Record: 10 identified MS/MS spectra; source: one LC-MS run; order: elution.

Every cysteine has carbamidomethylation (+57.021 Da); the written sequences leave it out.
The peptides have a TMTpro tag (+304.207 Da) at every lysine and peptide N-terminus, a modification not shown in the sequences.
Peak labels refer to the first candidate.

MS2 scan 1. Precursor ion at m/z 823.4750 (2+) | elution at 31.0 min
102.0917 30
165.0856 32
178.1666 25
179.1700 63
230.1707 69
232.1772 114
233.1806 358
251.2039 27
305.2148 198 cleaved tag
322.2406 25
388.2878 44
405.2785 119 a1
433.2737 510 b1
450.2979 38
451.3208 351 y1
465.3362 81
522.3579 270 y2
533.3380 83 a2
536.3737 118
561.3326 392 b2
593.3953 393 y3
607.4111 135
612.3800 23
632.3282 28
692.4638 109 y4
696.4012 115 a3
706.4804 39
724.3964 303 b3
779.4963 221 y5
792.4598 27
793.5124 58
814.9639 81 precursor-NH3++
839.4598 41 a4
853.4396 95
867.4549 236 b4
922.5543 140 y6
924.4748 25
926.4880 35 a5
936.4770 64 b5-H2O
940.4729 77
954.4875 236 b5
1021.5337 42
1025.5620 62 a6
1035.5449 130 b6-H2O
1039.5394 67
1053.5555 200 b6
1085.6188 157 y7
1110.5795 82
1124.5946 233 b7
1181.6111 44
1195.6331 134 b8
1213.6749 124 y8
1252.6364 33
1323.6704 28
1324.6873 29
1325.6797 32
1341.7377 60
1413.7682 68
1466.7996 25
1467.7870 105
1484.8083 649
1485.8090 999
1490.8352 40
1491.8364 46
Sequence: QQYE[+14.0157]SVAAK (0.90)

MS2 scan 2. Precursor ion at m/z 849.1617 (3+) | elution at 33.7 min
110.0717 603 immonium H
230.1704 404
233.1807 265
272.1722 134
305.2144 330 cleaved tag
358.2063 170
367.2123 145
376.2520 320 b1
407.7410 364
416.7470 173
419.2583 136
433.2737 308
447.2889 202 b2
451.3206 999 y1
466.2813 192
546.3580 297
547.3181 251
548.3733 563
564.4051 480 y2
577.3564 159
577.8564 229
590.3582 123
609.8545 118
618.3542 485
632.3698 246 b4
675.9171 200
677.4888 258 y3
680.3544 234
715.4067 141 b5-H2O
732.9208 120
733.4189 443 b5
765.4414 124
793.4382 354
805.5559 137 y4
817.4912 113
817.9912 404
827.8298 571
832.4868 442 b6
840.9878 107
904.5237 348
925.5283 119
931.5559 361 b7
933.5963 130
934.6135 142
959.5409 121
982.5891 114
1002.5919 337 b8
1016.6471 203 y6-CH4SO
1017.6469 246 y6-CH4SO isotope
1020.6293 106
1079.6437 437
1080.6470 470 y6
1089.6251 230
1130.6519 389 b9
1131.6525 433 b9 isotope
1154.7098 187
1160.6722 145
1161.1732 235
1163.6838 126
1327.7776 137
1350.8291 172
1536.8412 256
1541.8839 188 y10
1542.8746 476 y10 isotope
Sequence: AAGQTVVAQPVHM[+15.9949]QQLLK at M+2 (0.99)

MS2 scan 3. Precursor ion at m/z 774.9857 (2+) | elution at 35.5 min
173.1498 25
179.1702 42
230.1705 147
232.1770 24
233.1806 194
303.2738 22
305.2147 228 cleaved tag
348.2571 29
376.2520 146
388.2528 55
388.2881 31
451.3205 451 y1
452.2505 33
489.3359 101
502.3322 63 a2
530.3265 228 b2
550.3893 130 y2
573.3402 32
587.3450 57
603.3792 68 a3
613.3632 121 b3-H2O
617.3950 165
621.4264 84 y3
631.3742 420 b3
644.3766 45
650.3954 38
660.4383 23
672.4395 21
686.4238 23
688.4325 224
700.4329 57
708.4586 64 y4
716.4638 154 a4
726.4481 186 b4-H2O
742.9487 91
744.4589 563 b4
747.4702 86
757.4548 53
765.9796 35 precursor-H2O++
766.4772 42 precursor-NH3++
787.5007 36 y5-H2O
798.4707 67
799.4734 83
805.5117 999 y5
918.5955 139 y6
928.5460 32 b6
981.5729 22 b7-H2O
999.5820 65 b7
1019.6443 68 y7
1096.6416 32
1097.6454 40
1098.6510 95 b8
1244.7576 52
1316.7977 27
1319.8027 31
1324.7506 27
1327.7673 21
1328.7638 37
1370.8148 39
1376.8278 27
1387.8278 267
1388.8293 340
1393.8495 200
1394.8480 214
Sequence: PQTLPSAVK (0.99)

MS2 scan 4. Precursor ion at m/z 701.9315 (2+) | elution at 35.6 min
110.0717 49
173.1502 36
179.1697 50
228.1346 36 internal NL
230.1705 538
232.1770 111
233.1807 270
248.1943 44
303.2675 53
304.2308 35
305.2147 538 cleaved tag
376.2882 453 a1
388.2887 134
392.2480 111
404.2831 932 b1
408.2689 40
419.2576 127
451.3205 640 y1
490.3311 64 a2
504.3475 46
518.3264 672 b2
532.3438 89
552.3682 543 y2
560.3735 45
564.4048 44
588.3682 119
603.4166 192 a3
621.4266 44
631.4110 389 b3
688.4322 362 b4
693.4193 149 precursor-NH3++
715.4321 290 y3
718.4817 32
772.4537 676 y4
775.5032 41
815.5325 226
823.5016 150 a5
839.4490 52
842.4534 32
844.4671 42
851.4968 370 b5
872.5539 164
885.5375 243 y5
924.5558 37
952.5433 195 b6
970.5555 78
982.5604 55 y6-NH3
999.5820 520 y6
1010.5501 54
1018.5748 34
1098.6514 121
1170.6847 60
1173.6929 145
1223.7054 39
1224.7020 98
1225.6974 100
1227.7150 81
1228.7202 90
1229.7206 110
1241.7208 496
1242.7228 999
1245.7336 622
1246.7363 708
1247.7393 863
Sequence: VNLGYTK (0.99)

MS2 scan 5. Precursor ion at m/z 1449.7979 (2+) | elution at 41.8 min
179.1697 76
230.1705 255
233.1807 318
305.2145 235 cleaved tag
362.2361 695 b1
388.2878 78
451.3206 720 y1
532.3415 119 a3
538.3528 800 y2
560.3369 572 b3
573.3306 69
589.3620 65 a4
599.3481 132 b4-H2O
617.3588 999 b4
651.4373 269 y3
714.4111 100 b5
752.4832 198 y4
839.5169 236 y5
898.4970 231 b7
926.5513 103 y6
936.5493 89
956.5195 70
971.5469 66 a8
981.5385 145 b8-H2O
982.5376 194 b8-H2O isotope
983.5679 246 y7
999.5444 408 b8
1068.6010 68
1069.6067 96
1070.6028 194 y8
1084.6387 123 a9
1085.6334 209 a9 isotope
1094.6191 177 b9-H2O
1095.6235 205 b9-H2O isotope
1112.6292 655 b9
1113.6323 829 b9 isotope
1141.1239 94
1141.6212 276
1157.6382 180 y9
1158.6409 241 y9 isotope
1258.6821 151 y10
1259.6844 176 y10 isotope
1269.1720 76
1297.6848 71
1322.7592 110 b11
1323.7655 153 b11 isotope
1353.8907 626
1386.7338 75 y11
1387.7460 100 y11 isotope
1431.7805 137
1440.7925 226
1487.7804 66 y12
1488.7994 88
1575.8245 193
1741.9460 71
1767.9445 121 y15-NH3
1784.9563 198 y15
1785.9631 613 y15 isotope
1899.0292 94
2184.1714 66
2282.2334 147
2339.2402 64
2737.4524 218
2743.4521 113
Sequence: GPTGPPSTLPLSTQTSSGSSTLSK at M+2 (0.90); else GPTGPPSTLPLSTQ[+0.9840]TSSGSSTLSK at M+1 (0.05)

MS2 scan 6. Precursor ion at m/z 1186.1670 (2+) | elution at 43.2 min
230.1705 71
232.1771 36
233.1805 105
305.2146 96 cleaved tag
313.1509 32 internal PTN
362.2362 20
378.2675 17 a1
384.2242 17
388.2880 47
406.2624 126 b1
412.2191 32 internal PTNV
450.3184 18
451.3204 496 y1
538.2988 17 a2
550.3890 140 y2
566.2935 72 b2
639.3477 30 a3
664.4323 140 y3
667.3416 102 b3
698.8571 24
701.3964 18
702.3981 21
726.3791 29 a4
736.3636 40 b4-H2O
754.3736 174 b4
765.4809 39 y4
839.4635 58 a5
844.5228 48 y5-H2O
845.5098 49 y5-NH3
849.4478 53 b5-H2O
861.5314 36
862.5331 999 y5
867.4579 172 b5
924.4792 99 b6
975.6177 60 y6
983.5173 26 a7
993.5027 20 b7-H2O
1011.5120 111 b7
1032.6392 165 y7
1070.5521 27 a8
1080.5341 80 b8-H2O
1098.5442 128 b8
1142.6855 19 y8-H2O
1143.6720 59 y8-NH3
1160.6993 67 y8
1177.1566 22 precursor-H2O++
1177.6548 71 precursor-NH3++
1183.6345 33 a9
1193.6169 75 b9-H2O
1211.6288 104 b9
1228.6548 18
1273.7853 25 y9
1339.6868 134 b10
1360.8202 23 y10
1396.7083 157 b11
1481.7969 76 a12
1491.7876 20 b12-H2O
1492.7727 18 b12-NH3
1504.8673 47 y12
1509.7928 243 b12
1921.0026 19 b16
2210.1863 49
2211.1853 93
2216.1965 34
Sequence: TCTSLGSSIQGLPTNVK (0.99)

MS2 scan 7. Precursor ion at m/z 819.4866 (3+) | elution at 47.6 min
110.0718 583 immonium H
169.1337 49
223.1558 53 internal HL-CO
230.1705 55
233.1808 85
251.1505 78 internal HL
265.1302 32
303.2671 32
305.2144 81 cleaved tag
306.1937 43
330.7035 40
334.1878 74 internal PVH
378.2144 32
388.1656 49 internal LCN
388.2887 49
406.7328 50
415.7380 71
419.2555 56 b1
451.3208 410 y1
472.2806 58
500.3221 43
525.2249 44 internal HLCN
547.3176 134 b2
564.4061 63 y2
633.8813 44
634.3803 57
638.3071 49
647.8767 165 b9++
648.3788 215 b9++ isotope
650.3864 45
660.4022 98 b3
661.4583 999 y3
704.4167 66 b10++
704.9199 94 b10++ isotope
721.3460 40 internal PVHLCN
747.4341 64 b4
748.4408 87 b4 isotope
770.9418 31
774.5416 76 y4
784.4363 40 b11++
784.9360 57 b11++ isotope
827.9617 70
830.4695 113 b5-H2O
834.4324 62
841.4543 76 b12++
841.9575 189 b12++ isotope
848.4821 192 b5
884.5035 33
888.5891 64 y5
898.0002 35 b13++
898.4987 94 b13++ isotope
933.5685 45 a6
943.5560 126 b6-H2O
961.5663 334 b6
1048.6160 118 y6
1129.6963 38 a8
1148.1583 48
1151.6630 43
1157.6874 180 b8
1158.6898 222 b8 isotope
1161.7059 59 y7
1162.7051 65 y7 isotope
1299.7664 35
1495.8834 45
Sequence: NQLSTLPVHLCNLPLK at M+1 (0.99)

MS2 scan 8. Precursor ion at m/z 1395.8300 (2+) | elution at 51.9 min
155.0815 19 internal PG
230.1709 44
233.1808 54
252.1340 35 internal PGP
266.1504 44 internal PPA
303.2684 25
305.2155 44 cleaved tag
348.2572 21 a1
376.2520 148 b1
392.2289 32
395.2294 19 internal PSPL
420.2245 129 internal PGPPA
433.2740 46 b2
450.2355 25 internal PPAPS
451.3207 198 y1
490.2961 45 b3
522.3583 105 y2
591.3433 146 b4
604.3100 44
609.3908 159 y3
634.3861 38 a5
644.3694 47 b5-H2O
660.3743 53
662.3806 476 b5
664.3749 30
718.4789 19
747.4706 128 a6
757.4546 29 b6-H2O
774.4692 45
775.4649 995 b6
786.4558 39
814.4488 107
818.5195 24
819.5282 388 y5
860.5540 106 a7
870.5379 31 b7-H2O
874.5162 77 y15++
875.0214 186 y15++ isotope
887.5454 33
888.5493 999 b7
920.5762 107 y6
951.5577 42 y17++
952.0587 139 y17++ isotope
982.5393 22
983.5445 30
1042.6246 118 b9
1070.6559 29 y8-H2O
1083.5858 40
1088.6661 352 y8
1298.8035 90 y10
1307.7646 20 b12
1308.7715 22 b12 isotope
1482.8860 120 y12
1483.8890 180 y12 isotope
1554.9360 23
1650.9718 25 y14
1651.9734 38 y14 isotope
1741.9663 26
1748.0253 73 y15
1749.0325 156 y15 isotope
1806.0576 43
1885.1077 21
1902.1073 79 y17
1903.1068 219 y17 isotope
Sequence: AGGTALLPGPPAPSPLPATPLSAK at M+1 (0.99)

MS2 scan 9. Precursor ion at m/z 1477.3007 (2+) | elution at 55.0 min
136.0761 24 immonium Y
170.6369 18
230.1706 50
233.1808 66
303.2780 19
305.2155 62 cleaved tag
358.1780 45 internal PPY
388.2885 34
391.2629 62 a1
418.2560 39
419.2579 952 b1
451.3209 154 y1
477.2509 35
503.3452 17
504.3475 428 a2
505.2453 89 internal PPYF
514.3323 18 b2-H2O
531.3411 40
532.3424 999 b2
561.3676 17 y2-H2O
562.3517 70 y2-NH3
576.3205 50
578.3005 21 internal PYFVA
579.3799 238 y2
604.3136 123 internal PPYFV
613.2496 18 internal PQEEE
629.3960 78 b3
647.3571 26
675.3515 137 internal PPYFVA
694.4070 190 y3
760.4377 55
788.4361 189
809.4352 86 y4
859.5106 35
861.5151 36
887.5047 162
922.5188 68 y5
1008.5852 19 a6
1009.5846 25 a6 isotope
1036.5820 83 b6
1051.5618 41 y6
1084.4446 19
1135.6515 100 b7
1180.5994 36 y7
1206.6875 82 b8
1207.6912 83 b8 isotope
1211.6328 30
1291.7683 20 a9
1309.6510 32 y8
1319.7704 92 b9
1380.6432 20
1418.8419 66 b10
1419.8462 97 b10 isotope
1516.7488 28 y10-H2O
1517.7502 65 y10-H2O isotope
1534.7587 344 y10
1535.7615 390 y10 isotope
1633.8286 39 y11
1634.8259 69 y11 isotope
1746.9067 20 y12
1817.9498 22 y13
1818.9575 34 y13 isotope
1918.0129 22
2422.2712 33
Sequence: NIPPYFVALVPQEEELDDQK at M+1 (0.99)

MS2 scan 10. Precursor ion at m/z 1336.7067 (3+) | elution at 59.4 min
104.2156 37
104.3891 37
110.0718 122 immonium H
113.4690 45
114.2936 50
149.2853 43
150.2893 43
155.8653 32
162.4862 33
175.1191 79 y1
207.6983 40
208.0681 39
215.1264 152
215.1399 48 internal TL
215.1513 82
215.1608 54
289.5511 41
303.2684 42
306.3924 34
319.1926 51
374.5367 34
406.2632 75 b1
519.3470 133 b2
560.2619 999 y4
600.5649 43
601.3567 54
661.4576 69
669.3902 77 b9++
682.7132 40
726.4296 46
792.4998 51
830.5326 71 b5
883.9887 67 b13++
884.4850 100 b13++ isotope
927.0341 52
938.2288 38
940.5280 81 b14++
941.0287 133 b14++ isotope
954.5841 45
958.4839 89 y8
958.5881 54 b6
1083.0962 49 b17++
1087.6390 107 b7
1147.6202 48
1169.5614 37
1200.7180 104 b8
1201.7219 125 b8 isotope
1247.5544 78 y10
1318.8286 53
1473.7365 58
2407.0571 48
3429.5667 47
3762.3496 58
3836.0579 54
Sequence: TLPTLQELHLSDNLLGDAGLQLLCEGLLDPQCR at M+1 (0.90)

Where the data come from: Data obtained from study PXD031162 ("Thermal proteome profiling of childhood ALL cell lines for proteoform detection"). Species of origin: Homo sapiens. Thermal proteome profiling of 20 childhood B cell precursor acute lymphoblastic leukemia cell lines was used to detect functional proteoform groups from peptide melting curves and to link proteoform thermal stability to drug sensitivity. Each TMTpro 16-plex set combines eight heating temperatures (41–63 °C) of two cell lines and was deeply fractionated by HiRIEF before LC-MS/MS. Experimental condition: material: cells; health: childhood B cell precursor acute lymphoblastic leukemia; extract: soluble protein after heat treatment; fraction: 57. The sample was digested using trypsin. Data were collected with HCD fragmentation on Q Exactive HF.